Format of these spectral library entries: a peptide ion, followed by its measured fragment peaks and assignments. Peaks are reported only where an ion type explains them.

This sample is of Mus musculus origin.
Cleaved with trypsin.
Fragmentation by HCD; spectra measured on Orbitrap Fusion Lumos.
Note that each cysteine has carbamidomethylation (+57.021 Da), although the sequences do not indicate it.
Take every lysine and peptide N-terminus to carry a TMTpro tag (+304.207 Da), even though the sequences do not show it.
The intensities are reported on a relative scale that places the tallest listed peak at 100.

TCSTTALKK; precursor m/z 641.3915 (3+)
305.215[63.7] cleaved tag
406.262[42.8] b1
442.314[15.4] y2^2
451.321[100.0] y1
566.291[15.4] b2
653.323[20.2] b3
736.423[26.2] b8^2
754.371[16.1] b4
758.954[35.8] y8^2
855.423[29.8] b5
883.621[17.0] y2
926.460[37.5] b6
1039.547[25.9] b7
1269.832[12.0] y6
ID confidence: almost certain